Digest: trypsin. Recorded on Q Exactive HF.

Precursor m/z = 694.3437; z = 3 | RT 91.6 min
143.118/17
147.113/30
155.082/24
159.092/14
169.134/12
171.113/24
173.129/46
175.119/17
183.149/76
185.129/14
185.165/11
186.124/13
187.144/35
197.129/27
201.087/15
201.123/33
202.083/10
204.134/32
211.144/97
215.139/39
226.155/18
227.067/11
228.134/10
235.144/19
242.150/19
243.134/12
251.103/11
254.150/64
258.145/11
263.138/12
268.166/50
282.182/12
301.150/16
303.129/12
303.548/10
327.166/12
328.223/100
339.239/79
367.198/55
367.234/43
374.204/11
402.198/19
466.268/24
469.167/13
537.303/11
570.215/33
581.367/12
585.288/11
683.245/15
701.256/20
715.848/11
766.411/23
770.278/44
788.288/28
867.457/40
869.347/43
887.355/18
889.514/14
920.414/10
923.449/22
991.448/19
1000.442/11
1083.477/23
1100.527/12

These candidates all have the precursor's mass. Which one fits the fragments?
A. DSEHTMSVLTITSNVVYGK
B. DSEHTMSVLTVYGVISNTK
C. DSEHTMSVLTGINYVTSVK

Final answer: A, DSEHTMSVLTITSNVVYGK. Count the b and y ions that match: 12 for A, 7 for B and 7 for C.

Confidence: 0.99
Annotated peaks: 147.113 is y1 | 186.124 is y2-H2O | 204.134 is y2 | 301.150 is internal-SNV | 303.129 is internal-TSN | 328.223 is internal-LTI | 367.198 is y3 | 402.198 is internal-TSNV | 466.268 is y4 | 469.167 is b4 | 570.215 is b5 | 683.245 is b6-H2O | 701.256 is b6 | 766.411 is y7 | 770.278 is b7-H2O | 788.288 is b7 | 867.457 is y8 | 869.347 is b8-H2O | 887.355 is b8 | 1000.442 is b9 | 1083.477 is b10-H2O